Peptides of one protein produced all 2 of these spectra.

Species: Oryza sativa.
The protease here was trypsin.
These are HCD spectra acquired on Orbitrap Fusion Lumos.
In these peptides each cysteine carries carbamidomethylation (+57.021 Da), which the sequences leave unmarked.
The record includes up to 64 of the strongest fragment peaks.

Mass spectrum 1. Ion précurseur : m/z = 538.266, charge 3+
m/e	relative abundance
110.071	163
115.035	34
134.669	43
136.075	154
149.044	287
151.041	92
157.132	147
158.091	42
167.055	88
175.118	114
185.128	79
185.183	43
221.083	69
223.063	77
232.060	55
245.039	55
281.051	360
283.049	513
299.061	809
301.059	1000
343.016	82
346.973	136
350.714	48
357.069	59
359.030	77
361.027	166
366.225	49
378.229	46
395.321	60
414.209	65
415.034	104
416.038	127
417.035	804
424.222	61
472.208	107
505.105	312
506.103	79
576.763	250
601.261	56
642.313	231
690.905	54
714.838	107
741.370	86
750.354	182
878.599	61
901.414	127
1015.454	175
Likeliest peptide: LAYIHNCVGICHR
Probability: 99%
Annotation: 110.071 = H immonium; 136.075 = Y immonium; 157.132 = a2; 158.091 = y1-NH3; 175.118 = y1; 185.128 = b2; 472.208 = y3; 576.763 = y9++; 642.313 = y5; 714.838 = y11++; 741.370 = y6; 750.354 = y12++; 901.414 = y7; 1015.454 = y8

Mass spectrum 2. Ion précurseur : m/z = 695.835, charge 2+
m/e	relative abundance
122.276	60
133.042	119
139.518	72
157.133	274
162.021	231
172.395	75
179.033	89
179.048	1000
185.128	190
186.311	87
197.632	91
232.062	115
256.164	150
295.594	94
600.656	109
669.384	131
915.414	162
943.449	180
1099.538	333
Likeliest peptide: ALAYIHNCVGIC
Probability: 99%
Annotation: 133.042 = C(cam) immonium; 157.133 = a2; 179.048 = y1; 185.128 = b2; 256.164 = b3; 669.384 = b6; 943.449 = b8; 1099.538 = b10

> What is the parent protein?
non-specific serine/threonine protein kinase (Os03g0841800, Q0DLX0).

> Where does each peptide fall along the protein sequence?
ALAYIHNCVGIC (197-208), LAYIHNCVGICHR (198-210).

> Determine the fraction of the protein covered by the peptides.
3% of the sequence (14 out of 424 residues).